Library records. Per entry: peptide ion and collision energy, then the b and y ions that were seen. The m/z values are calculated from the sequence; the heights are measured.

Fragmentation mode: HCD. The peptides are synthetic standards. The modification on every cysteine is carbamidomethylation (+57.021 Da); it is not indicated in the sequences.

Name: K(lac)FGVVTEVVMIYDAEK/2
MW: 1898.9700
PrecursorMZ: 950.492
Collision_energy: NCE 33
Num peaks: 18
147.113 25 y1
276.155 12 y2
347.193 23 y3
348.192 41 b2
405.213 100 b3
462.219 13 y4
504.282 26 b4
603.350 5 b5
625.283 41 y5
738.367 25 y6
869.407 31 y7
968.476 27 y8
1067.544 13 y9
1196.587 19 y10
1297.634 36 y11
1396.703 40 y12
1552.793 22 y14
1553.792 19 b13

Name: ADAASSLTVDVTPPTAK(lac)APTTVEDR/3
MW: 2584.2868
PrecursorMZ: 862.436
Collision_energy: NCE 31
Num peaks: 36
175.119 30 y1
187.071 10 b2
258.108 13 b3
290.146 6 y2
310.156 4 y5++
329.146 10 b4
409.206 14 y7++
416.178 4 b5
419.188 5 y3
444.725 2 y8++
503.210 1 b6
518.257 3 y4
544.783 2 y9++
616.294 7 b7
619.305 11 y5
679.352 15 y12++
717.341 8 b8
720.352 6 y6
727.878 100 y13++
816.410 1 b9
817.405 51 y7
885.449 2 y16++
888.442 26 y8
931.437 1 b10
933.478 1 b19++
1030.505 2 b11
1034.526 2 b21++
1088.558 9 y9
1131.553 1 b12
1148.581 1 b23++
1159.595 5 y10
1206.095 2 b24++
1257.632 1 y24++
1260.643 1 y11
1357.696 12 y12
1454.749 7 y13

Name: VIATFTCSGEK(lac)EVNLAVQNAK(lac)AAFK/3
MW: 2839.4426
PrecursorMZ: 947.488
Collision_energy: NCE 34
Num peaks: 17
147.113 100 y1
183.113 13 y3++
213.160 77 b2
284.197 35 b3
294.181 40 y2
365.218 47 y3
385.245 29 b4
411.229 31 y7++
436.255 41 y4
633.805 13 b11++
636.372 19 y5
707.409 16 y6
821.452 51 y7
949.510 79 y8
1048.579 76 y9
1119.616 83 y10
1346.743 28 y12

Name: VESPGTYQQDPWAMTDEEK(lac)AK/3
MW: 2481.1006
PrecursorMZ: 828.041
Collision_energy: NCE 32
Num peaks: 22
147.113 53 y1
218.150 16 y2
229.118 72 b2
316.150 41 b3
396.193 5 y6++
418.266 32 y3
547.309 22 y4
547.755 4 y9++
689.321 21 y11++
734.336 48 b7
746.835 11 y12++
791.378 100 y6
892.426 80 y7
1023.466 54 y8
1094.503 76 y9
1105.480 8 b10
1202.532 5 b11
1280.583 7 y10
1377.635 49 y11
1388.612 2 b12
1459.649 2 b13
1492.662 3 y12

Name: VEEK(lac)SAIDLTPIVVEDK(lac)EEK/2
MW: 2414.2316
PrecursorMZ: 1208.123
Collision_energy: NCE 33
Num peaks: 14
147.113 8 y1
229.118 35 b2
358.161 17 b3
558.277 14 b4
605.314 29 y4
716.346 16 b6
720.341 27 y5
849.384 27 y6
948.452 45 y7
1047.520 28 y8
1257.657 100 y10
1358.705 38 y11
1471.789 18 y12
1586.816 31 y13

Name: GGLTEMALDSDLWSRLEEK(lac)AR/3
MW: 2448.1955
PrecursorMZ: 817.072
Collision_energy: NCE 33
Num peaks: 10
175.119 40 y1
228.134 4 b3
246.156 13 y2
329.182 5 b4
446.272 36 y3
458.225 17 b5
575.315 67 y4
704.357 59 y5
816.888 100 b15++
1102.531 12 b19++

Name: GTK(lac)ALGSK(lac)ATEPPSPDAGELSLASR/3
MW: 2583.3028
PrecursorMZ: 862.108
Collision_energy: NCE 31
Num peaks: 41
175.119 5 y1
262.151 2 y2
272.160 4 b5++
333.188 3 y3
359.193 5 b3
430.230 7 b4
446.272 3 y4
452.248 1 y9++
479.764 1 b9++
533.304 4 y5
543.314 4 b5
558.288 9 y11++
600.335 3 b6
601.804 1 y12++
643.335 1 b12++
646.388 4 y6
650.331 6 y13++
687.367 2 b7
698.857 100 y14++
763.378 1 y15++
775.431 2 y7
813.902 1 y16++
832.452 7 y8
887.483 4 b8
903.489 10 y9
905.447 1 b18++
949.479 1 y18++
958.520 1 b9
1018.516 3 y10
1021.505 1 y20++
1059.568 1 b10
1078.047 1 y21++
1115.569 18 y11
1126.568 1 b22++
1188.611 5 b11
1202.601 4 y12
1205.603 1 b24++
1299.654 9 y13
1396.707 12 y14
1469.748 1 b14
1525.749 1 y15